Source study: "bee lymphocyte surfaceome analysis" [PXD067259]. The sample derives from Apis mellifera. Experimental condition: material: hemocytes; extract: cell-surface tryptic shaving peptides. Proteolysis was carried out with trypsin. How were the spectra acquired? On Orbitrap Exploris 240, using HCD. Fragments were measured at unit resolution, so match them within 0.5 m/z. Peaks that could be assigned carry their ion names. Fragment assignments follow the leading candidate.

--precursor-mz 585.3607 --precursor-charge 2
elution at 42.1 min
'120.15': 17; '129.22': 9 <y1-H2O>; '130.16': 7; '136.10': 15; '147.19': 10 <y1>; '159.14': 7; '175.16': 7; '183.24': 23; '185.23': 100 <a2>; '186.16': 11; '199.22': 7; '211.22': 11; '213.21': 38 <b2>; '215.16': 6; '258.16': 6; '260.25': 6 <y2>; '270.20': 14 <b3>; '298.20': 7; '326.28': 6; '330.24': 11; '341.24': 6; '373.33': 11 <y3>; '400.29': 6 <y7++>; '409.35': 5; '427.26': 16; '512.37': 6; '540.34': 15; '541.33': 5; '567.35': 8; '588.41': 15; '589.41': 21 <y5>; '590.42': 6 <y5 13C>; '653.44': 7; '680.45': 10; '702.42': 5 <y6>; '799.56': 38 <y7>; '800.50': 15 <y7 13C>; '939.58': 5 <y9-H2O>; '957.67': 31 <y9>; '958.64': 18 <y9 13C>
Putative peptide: IVGTPISELLK [firm, 99%]
Elemental formula: C54H96N12O16
Mass error: +0.1 ppm
Share of listed intensity explained: 59%
Bond coverage: 8 of 10
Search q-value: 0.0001
Order taken from the database: I1-V2, S7-E8